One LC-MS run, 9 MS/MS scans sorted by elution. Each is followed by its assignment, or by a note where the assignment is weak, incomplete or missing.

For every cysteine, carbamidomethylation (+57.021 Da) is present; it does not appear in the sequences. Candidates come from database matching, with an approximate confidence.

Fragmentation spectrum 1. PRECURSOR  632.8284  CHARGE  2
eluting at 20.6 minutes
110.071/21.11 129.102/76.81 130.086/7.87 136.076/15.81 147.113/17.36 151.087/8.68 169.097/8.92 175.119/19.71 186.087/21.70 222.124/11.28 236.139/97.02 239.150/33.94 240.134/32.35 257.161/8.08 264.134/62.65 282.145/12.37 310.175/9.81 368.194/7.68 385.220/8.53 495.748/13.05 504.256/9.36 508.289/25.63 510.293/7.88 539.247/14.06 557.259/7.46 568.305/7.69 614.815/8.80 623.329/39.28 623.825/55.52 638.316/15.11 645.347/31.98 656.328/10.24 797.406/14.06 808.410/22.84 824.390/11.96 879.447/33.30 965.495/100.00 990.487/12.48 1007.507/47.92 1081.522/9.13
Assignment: QKQAYHGLYR selected as M+1
Certainty: strong, 90%
Fragment ions:
y1	175.119
y4	508.289
y5	645.347
y6	808.410
y7	879.447
y8	1007.507
y8^2	504.256
y9^2	568.305
b2	257.161
b3	385.220
y8-17	990.487
y8-17^2	495.748
b2-18	239.150
b2-17	240.134
b3-17	368.194
precursor-18^2	623.329
precursor-17^2	623.825
imm(H)	110.071
imm(Y)	136.076

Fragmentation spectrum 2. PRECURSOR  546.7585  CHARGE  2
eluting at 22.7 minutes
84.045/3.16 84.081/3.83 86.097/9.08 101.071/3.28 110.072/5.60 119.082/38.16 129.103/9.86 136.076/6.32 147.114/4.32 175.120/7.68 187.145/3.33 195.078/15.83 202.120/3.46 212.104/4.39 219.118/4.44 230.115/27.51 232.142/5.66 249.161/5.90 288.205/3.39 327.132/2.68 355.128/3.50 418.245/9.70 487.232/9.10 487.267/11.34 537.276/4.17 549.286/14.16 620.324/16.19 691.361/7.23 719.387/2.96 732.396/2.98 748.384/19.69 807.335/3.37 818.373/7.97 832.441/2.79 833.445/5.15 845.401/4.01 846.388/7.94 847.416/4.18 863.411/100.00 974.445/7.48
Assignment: TQN[+0.9840]GAAMSVGR
Certainty: very strong, 99%
Fragment ions:
y1	175.120
y2	232.142
y4	418.245
y5	549.286
y6	620.324
y7	691.361
y8	748.384
y9	863.411
b2	230.115
y9-18	845.401
y9-17	846.388
y10-17	974.445
y10-18^2	487.232
b2-18	212.104
b3-18	327.132
a2	202.120
imm(Q-17)	84.045
imm(Q)	101.071

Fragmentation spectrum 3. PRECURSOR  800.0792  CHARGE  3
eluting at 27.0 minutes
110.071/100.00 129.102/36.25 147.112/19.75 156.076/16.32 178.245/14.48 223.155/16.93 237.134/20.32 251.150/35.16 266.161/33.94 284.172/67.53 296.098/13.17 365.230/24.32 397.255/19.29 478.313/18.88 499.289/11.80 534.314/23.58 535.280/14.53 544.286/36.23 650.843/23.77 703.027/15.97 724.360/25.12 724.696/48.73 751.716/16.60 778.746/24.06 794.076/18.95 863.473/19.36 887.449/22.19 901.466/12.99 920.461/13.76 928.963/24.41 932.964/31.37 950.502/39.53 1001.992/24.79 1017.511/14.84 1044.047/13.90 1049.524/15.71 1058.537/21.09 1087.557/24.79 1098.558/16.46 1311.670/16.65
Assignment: KVHLM[+15.9949]GLTSN[+0.9840]GGVHSSLEHLHK
Certainty: strong, 95%
Fragment ions:
y1	147.112
y2	284.172
y3	397.255
y4	534.314
y7	863.473
y8	950.502
y9	1087.557
y9^2	544.286
y12^2	650.843
y17^2	887.449
y19^2	1017.511
y20^3	724.360
b3	365.230
b4	478.313
b10	1098.558
b13	1311.670
b18^2	932.964
y1-18	129.102
y2-18	266.161
y9-18^2	535.280
b20-17^2	1049.524
precursor-64^3	778.746
precursor-18^3	794.076
internal-HL-28	223.155
internal-VH	237.134
internal-HL	251.150
imm(H)	110.071
y20^3 M+1	724.696

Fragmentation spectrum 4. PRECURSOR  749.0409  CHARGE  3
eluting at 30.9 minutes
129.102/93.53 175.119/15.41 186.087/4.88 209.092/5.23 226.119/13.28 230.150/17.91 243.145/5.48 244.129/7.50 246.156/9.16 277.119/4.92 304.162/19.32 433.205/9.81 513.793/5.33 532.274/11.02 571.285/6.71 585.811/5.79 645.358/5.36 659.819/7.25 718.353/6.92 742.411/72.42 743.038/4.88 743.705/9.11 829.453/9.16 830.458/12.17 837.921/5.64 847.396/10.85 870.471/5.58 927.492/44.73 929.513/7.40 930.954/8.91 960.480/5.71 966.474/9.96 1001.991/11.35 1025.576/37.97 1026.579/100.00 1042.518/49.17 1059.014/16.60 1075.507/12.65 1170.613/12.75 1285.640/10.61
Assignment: KNAAGEFELDKN[+0.9840]GQPIVEER
Certainty: very strong, 99%
Fragment ions:
y1	175.119
y2	304.162
y3	433.205
y4	532.274
y5	645.358
y6	742.411
y7	870.471
y8	927.492
y9	1042.518
y10	1170.613
y10^2	585.811
y11	1285.640
y14^2	837.921
y16^2	930.954
y17^2	966.474
y18^2	1001.991
y19^2	1059.014
b2	243.145
b6	571.285
b7	718.353
b8	847.396
b9	960.480
b10	1075.507
b12^2	659.819
b2-17	226.119
precursor-18^3	743.038
internal-NA	186.087
internal-DK	244.129
internal-EF	277.119

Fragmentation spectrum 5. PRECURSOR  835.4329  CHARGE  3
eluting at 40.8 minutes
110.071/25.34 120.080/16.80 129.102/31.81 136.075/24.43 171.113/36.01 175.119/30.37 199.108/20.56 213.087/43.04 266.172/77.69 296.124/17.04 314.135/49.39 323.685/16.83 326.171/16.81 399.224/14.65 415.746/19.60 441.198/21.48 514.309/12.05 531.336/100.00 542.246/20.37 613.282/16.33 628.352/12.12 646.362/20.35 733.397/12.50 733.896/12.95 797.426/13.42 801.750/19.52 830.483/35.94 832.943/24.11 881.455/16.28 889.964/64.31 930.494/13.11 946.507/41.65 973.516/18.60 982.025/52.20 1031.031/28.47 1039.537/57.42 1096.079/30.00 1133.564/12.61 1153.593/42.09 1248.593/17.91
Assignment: TPDLDAINAQHQAALDALN[+0.9840]SRLR
Certainty: very strong, 99%
Fragment ions:
y1	175.119
y4	531.336
y4^2	266.172
y5	646.362
y5^2	323.685
y7	830.483
y7^2	415.746
y13^2	733.397
y14^2	797.426
y15^2	832.943
y16^2	889.964
y17^2	946.507
y18^2	982.025
y19^2	1039.537
y20^2	1096.079
y21^2	1153.593
y22^3	801.750
b2	199.108
b3	314.135
b5	542.246
b6	613.282
y4-17	514.309
y5-18	628.352
y16-17^2	881.455
y18-17^2	973.516
y19-17^2	1031.031
b3-18	296.124
a2	171.113
internal-PD	213.087
internal-PDL	326.171
internal-PDLD	441.198
imm(H)	110.071
y13^2 M+1	733.896

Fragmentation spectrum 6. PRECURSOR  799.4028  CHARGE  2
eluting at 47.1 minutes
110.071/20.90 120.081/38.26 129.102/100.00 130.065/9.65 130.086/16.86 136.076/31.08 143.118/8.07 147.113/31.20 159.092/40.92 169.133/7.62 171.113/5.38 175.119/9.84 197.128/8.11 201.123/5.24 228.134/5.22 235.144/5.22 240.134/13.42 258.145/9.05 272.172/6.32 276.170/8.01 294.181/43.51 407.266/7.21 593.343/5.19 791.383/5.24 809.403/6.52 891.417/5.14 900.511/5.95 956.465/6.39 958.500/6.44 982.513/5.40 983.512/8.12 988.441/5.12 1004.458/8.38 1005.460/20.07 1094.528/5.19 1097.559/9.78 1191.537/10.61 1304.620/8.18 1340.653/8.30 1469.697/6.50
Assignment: KEGWNGFANWLFK selected as M+1
Certainty: moderate, 75%
Also possible: KEGWN[+0.9840]GFANWLFK - very weak, 20%
Deamidation and a 13C precursor both add about 1 Da.
Fragment ions under the best match:
y1	147.113
y2	294.181
y3	407.266
y4	593.343
y8	982.513
b2	258.145
b9	1004.458
y1-18	129.102
y1-17	130.086
y2-18	276.170
b2-18	240.134
imm(F)	120.081
imm(W)	159.092
y8 M+1	983.512
b9 M+1	1005.460

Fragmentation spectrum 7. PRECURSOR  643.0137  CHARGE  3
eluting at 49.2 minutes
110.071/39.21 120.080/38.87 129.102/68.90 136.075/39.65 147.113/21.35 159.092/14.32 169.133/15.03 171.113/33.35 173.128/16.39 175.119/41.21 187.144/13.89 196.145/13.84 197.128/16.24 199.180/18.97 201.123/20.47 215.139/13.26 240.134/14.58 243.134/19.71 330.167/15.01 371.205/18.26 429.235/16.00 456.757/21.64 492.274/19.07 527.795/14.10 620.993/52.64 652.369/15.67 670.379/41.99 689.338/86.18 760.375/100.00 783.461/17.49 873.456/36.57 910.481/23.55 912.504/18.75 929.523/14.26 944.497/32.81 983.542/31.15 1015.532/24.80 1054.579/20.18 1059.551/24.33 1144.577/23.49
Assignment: [+42.0106]-AKSLEVIEAALAGFNHSK
Certainty: very weak, 30%
Also possible: something unlisted - moderate, 70%
Fragment ions:
y1	147.113
y3	371.205
y6	689.338
y7	760.375
y8	873.456
y9	944.497
y10	1015.532
y11	1144.577
b6	670.379
b7	783.461
b8	912.504
b8^2	456.757
b9	983.542
b9^2	492.274
b10	1054.579
b10^2	527.795
y1-18	129.102
b6-18	652.369
internal-SL-28	173.128
internal-SL	201.123
internal-LE-28	215.139
internal-LE	243.134
internal-SLE	330.167
internal-SLEV	429.235
imm(H)	110.071
imm(F)	120.080

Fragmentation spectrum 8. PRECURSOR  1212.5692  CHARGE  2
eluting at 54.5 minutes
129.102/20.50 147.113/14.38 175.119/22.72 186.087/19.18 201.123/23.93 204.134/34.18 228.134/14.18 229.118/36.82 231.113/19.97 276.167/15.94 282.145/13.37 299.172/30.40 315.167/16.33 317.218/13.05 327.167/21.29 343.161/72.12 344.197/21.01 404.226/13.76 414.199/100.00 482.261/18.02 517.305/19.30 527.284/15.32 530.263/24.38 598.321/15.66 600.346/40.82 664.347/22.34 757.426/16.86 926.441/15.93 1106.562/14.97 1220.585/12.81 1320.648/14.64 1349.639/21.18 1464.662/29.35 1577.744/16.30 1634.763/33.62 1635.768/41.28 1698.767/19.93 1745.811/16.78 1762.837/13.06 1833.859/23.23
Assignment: DLNALAQGLDENTE[+14.0157]FDM[+15.9949]LQTR
Certainty: weak, 40%
Also possible: DLNALAQGLDE[+14.0157]NTEFDM[+15.9949]LQTR - very weak, 35%; DLNALAQGLD[+14.0157]ENTEFDM[+15.9949]LQTR - very weak, 10%; something unlisted - very weak, 15%
Positional isomers that this scan does not fully resolve.
Fragment ions under the best match:
y1	175.119
y2	276.167
y3	404.226
y4	517.305
y5	664.347
y7	926.441
y14	1698.767
b2	229.118
b3	343.161
b4	414.199
b5	527.284
b6	598.321
y5-64	600.346
y10-64	1220.585
y11-64	1349.639
y12-64	1464.662
y13-64	1577.744
y14-64	1634.763
y15-64	1762.837
y16-64	1833.859
a2	201.123
a3	315.167
internal-NA	186.087
internal-LN	228.134
internal-LNA	299.172
y14-64 M+1	1635.768

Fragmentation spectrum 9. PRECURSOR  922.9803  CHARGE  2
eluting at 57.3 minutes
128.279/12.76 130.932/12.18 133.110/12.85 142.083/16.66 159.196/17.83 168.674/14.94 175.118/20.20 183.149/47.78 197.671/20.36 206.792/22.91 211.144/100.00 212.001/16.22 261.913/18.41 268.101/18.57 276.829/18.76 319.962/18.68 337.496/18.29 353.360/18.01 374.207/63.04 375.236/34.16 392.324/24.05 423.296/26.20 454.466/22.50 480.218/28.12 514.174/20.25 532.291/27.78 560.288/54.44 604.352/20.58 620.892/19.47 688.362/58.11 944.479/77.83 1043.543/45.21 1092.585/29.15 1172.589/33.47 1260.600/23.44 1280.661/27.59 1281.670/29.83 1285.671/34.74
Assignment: [+26.0157]-ALYWLEVGAQPTDTVR
Certainty: strong, 85%
Also possible: something unlisted - very weak, 15%
Fragment ions:
y1	175.118
y3	375.236
y6	688.362
y9	944.479
y10	1043.543
y11	1172.589
y12	1285.671
b2	211.144
b3	374.207
b4	560.288
a2	183.149
a4	532.291

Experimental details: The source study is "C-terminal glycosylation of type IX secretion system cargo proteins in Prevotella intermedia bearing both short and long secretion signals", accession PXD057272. In terms of species, the sample is from Prevotella intermedia ATCC 25611 = DSM 20706. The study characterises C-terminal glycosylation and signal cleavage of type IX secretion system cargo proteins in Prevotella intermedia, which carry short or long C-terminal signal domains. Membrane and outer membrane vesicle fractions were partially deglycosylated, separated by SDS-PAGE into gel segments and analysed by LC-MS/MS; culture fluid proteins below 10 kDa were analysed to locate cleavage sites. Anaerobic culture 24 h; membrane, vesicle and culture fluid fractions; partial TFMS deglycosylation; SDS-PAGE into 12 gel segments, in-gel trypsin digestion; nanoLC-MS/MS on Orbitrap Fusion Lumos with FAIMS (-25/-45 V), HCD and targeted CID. Proteolysis: trypsin. Data acquired on Orbitrap Fusion Lumos.